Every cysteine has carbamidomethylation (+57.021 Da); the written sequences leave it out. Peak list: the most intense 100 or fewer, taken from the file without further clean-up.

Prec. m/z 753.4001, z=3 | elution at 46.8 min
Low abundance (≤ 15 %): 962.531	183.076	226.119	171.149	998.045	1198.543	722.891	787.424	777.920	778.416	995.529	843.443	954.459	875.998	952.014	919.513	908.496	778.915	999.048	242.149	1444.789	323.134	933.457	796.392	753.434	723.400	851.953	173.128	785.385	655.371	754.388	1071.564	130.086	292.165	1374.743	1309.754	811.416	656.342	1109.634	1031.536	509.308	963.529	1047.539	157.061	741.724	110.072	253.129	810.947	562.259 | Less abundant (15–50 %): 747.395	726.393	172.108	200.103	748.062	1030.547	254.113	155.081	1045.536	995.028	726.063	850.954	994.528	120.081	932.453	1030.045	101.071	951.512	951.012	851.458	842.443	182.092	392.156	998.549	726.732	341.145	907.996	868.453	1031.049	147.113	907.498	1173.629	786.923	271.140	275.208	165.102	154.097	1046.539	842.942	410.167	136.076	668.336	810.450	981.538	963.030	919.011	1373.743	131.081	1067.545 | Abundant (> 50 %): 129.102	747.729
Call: QAASSLQQASLKLFEM(+15.99)AYKK
How sure: very strong
Modifications: oxidation on M16; Formula: C100H164N26O31S; Explained intensity: 77%; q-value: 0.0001
Fragment annotation: [(147.11, "y1"), (275.21, "y2"), (509.31, "y4"), (656.34, "y5"), (785.39, "y6"), (932.45, "y7"), (1045.54, "y8"), (1173.63, "y9"), (1373.74, "y11"), (1444.79, "y12"), (722.89, "y12^2"), (786.92, "y13^2"), (850.95, "y14^2"), (907.50, "y15^2"), (951.01, "y16^2"), (994.53, "y17^2"), (1030.05, "y18^2"), (200.10, "b2"), (271.14, "b3"), (129.10, "y1-H2O"), (130.09, "y1-NH3"), (868.45, "y7-CH4SO"), (981.54, "y8-CH4SO"), (1109.63, "y9-CH4SO"), (1309.75, "y11-CH4SO"), (777.92, "y13-H2O^2"), (842.44, "y14-NH3^2"), (919.01, "y16-CH4SO^2"), (962.53, "y17-CH4SO^2"), (998.05, "y18-CH4SO^2"), (182.09, "b2-H2O"), (183.08, "b2-NH3"), (253.13, "b3-H2O"), (254.11, "b3-NH3"), (341.15, "b4-NH3"), (668.34, "b7-H2O"), (796.39, "b8-H2O"), (954.46, "b10-H2O"), (1067.55, "b11-H2O"), (101.07, "a1"), (172.11, "a2"), (747.40, "p-H2O^3"), (242.15, "int LQ"), (292.17, "int YK"), (120.08, "F immonium"), (136.08, "Y immonium"), (747.73, "p-H2O^3 M+1"), (748.06, "p-H2O^3 M+2"), (778.42, "y13-H2O^2 M+1"), (778.92, "y13-H2O^2 M+2"), (787.42, "y13^2 M+1"), (842.94, "y14-NH3^2 M+1"), (843.44, "y14-NH3^2 M+2"), (851.46, "y14^2 M+1"), (851.95, "y14^2 M+2"), (908.00, "y15^2 M+1"), (908.50, "y15^2 M+2"), (919.51, "y16-CH4SO^2 M+1"), (933.46, "y7 M+1"), (951.51, "y16^2 M+1"), (952.01, "y16^2 M+2"), (963.03, "y17-CH4SO^2 M+1"), (963.53, "y17-CH4SO^2 M+2"), (995.03, "y17^2 M+1"), (995.53, "y17^2 M+2"), (998.55, "y18-CH4SO^2 M+1"), (999.05, "y18-CH4SO^2 M+2"), (1030.55, "y18^2 M+1"), (1031.05, "y18^2 M+2"), (1046.54, "y8 M+1"), (1047.54, "y8 M+2"), (1374.74, "y11 M+1")]

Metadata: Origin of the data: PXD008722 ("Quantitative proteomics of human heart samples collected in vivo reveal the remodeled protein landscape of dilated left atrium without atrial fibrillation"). Sample: Homo sapiens. Conditions of this sample: material: right atrium biopsy; clinical group: mitral valve regurgitation; fraction: 6. enzyme=trypsin. Setup: Q Exactive, HCD.